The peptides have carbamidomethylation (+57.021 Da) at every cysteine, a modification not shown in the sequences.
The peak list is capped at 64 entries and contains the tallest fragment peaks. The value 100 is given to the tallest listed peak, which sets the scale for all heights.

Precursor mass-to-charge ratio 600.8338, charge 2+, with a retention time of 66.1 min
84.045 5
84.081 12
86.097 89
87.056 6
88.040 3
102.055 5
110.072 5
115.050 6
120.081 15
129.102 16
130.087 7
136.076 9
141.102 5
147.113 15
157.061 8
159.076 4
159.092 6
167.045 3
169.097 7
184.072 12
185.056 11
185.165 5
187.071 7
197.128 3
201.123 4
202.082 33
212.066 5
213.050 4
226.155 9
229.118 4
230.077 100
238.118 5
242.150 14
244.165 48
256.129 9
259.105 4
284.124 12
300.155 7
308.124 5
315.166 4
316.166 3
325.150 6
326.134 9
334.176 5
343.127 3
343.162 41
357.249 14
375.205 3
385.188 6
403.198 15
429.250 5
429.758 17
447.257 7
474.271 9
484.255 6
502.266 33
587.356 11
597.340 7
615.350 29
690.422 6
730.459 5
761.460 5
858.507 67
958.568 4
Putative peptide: NDIPASFVLPK, firm
Mods: none
Formula: C56H89N13O16
Mass error: -1.6 ppm
Explained intensity: 78%
Backbone bonds with an ion: 7 of 10
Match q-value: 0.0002
Protein's organism: Segatella baroniae
Observed mass: 1199.653 Da
Order not fixed by the main ion series: N1-D2, S6-V8
Peak assignments: 84.081 [imm K-17], 86.097 [imm L/I], 87.056 [a1], 88.040 [imm D], 120.081 [imm F], 129.102 [y1-18], 130.087 [y1-17], 141.102 [internal PA-28], 147.113 [y1], 159.076 [internal AS], 169.097 [internal PA], 201.123 [internal DI-28], 202.082 [a2], 212.066 [b2-18], 213.050 [b2-17], 226.155 [y2-18], 229.118 [internal DI], 230.077 [b2], 238.118 [internal PAS-18], 244.165 [y2], 256.129 [internal PAS], 315.166 [a3], 316.166 [internal SFV-18], 325.150 [b3-18], 326.134 [b3-17], 334.176 [internal SFV], 343.162 [b3], 357.249 [y3], 403.198 [internal PASF], 429.758 [y8^2], 447.257 [internal SFVL], 502.266 [internal PASFV], 615.350 [internal PASFVL], 690.422 [y6], 761.460 [y7], 858.507 [y8]

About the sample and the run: The sample was prepared from Segatella baroniae B14. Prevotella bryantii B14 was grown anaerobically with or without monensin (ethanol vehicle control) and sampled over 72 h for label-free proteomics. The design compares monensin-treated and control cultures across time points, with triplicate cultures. Recorded for this sample: strain: B14; material: cells; medium: M2-B. Digestion: trypsin. The mass spectrometer used was Q Exactive HF, with HCD as the fragmentation method.